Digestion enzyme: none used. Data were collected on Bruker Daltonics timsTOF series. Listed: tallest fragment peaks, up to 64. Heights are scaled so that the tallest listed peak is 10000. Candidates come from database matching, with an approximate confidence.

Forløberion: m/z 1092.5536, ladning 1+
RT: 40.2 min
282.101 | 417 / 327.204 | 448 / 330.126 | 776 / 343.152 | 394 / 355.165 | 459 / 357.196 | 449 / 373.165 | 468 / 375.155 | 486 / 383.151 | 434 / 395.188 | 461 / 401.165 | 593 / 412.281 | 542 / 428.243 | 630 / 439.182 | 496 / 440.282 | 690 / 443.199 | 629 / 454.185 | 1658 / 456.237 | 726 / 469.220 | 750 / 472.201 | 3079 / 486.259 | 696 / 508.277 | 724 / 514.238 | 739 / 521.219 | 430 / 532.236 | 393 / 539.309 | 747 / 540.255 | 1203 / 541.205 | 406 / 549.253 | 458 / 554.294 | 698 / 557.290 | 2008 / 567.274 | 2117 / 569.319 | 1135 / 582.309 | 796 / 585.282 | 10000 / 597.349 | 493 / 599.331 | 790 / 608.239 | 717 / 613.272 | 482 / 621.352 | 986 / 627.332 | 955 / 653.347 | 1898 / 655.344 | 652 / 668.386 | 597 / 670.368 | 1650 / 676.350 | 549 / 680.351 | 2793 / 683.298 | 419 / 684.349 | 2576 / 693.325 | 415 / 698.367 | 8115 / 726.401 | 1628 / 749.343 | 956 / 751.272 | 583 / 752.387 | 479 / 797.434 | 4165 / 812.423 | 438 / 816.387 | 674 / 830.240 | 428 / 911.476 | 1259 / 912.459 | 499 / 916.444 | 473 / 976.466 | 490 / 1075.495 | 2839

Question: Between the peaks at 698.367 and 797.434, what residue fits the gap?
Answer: Taking the difference yields 99.067, in agreement with valine (V), residue mass 99.068.

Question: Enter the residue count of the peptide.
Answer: The peptide has 10 residues.

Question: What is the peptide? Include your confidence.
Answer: {"EEAAALLVNY": "near certain, 98%"}

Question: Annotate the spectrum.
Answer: 327.20: LVN internal, 330.13: b3, 373.17: a4, 395.19: y3, 401.17: b4, 440.28: LLVN internal, 454.19: b5-H2O, 472.20: b5, 508.28: y4, 557.29: a6, 567.27: b6-H2O, 585.28: b6, 621.35: y5, 670.37: a7, 680.35: b7-H2O, 698.37: b7, 797.43: b8, 911.48: b9

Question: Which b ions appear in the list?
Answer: b3, b4, b5, b6, b7, b8 and b9.

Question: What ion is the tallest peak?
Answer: Identity of m/z 585.282: b6 - the first 6 residues (EEAAAL), charge 1+.